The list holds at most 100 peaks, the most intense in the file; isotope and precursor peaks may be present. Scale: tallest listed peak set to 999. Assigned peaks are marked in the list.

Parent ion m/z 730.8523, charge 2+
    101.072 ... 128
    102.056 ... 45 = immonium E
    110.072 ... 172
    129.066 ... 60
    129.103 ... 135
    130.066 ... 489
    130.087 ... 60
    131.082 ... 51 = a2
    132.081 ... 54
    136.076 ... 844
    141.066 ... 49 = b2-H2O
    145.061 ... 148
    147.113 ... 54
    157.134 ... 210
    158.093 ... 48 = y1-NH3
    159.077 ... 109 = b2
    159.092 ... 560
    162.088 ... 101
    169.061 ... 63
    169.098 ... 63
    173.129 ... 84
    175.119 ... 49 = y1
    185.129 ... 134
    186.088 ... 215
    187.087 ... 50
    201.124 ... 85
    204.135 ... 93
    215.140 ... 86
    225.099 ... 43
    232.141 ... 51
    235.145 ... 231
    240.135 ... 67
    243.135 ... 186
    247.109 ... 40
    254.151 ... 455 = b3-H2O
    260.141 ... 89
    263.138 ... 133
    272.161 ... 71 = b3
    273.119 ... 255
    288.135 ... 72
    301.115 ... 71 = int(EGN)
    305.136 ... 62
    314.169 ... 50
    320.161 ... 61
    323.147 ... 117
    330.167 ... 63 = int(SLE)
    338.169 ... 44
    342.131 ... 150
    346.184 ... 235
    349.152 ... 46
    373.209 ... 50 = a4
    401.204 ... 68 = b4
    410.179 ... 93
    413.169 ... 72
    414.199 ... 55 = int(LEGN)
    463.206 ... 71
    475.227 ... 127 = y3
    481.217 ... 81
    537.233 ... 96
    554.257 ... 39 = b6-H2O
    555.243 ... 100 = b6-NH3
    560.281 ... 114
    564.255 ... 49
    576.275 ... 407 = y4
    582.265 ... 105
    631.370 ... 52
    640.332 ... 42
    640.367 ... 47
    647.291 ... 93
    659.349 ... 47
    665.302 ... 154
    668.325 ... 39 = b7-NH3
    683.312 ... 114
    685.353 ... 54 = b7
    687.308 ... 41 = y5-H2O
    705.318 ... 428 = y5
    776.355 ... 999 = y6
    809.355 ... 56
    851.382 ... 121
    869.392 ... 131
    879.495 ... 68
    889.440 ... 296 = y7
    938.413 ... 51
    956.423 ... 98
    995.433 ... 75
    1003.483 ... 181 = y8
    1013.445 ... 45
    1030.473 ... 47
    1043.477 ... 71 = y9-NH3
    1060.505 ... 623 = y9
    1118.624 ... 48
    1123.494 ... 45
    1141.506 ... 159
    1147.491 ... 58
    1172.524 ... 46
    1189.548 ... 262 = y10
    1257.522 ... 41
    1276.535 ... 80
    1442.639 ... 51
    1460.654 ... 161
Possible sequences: {"ASLEGNLAETE(cam)NR": "tentative"}
Precursor neutral mass: 1459.690 Da

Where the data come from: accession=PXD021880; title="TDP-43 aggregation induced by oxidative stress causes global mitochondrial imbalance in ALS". Sample origin: Mus musculus. Peptides were produced with trypsin as the protease. Instrument: Q Exactive HF. Multiply charged fragments may be listed at their singly charged m/z, since the data were charge-deconvoluted.